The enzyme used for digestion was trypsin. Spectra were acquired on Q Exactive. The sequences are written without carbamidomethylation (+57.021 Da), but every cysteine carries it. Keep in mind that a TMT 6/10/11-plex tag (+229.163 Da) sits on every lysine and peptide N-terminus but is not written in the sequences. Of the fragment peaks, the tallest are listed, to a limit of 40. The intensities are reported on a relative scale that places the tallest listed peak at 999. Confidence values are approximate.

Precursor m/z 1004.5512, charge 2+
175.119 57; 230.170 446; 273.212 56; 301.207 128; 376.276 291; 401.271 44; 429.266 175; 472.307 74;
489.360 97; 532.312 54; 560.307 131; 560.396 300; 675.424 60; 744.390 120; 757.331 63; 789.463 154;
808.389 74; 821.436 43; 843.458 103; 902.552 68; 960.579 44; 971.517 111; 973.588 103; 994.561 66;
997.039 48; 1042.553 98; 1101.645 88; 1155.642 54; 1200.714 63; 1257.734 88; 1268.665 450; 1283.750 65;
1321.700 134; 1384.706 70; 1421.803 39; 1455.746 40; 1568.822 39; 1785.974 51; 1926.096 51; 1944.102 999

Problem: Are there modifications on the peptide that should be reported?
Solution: Yes. The peptide carries the following: oxidation on M5.

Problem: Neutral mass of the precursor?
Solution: Neutral mass: 2007.088 Da; formula: (m/z − 1.00728) × 2.

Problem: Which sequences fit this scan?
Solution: AQMTM[Oxidation]VQAINDALK
Confidence in the match: 0.98

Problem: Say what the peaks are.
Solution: y1 376.276, y2 489.360, y3 560.396, y4 675.424, y5 789.463, y6 902.552, y7 973.588, y8 1101.645, y9 1200.714, b1 301.207, b2 429.266, b3 560.307, b5 808.389, y10-CH4SO 1283.750, b5-CH4SO 744.390, b6-CH4SO 843.458, b7-CH4SO 971.517, b8-CH4SO 1042.553, b9-CH4SO 1155.642, b11-CH4SO 1384.706, b12-CH4SO 1455.746, b13-CH4SO 1568.822, a1 273.212, a2 401.271, a3 532.312, intact tag 230.170

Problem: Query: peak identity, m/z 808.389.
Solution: m/z 808.389 is labelled b5, which refers to the first 5 residues (AQMTM), charge 1+.